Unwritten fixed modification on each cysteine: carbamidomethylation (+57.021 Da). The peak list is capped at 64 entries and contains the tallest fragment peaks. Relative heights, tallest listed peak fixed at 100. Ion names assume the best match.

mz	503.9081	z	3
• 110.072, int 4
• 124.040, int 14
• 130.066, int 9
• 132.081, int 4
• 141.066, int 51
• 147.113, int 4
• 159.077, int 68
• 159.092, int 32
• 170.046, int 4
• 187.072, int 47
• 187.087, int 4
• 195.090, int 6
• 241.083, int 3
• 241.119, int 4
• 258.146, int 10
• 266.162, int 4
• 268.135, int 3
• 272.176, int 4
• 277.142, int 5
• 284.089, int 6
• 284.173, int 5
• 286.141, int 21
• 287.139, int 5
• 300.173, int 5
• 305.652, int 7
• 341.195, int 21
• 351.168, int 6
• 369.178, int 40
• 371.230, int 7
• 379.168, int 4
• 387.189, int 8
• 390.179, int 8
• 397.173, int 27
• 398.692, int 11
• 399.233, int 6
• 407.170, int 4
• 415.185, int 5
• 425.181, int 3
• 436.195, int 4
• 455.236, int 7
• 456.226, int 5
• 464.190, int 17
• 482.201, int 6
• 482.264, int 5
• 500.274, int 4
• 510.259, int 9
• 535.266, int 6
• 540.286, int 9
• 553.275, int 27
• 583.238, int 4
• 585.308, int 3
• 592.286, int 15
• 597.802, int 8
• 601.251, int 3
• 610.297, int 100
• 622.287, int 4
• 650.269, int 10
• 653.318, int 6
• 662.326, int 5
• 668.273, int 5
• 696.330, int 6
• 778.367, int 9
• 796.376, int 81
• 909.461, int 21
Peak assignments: imm H 110.072; y_1 147.113; a_2 159.077; imm W 159.092; b_2 187.072; internal GH 195.090; y_2-H2O 266.162; y_5-H2O 2+ 268.135; internal LW-CO 272.176; y_5 2+ 277.142; y_2 284.173; internal N[+0.9840]GL 286.141; internal LW 300.173; y_6 2+ 305.652; y_3 341.195; y_7-NH3 2+ 390.179; y_7 2+ 398.692; internal PDGH 407.170; internal EN[+0.9840]GL 415.185; y_8 2+ 455.236; y_4 456.226; y_5-H2O 535.266; y_10 2+ 540.286; y_5 553.275; b_6-H2O 583.238; y_6-H2O 592.286; y_11 2+ 597.802; b_6 601.251; y_6 610.297; y_12-H2O 2+ 653.318; y_12 2+ 662.326; y_7-H2O 778.367; y_7 796.376; y_8 909.461
Likeliest peptide: GEEN[+0.9840]GLLWGPDGHK (confidence 0.99)
Mods: deamidation on N4
Elemental formula: C66H96N18O23
Monoisotopic mass: 1508.6896 Da
Bond coverage: 11 of 13
Species: Homo sapiens
Residues whose order the peaks leave open: G1-E2, G5-L6

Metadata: Organism of origin: Homo sapiens. The protease here was trypsin. Fragmentation method: HCD.